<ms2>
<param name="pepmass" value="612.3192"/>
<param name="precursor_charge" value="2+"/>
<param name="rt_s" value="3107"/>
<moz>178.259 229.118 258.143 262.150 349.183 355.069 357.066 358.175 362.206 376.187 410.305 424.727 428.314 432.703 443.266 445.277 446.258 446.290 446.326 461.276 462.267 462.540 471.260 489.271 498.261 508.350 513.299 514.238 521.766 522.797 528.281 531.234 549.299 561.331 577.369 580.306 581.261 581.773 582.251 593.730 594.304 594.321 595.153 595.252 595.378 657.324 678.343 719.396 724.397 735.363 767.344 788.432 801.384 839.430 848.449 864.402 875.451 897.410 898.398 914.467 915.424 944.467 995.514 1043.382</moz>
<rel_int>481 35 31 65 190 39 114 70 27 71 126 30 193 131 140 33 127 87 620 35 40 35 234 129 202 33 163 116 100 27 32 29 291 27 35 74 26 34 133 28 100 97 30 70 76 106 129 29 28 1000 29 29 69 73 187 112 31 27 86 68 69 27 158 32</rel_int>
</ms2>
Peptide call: EVFIGESLSSR 99%
PTMs: none
Formula: C53H86N14O19
Mass error: +3.7 ppm
Intensity explained: 43%
Cleavages seen: 8 of 10
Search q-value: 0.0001
Source protein: NAD kinase 2, mitochondrial (NADK2, Q4G0N4)
Stretches of unproven order: E1-V2, S10-R11
Annotation:
  229.118 b2
  262.150 y2
  349.183 y3
  358.175 b3-H2O
  376.187 b3
  424.727 y8++
  461.276 a4
  462.267 y4
  471.260 b4-H2O
  489.271 b4
  498.261 y9++
  528.281 b5-H2O
  549.299 y5
  657.324 b6-H2O
  678.343 y6
  735.363 y7
  848.449 y8
  875.451 b8
  944.467 b9-H2O
  995.514 y9

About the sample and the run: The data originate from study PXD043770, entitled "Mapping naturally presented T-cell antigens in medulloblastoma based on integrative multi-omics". The sample analysed here came from Homo sapiens. Recorded for this sample: material: brain tumor tissue; clinical group: medulloblastoma; extract: HLA class I immunoprecipitation (W6/32). Peptides analyzed as is, no protease digest. Mass spectrometer Orbitrap Fusion Lumos, fragmentation CID.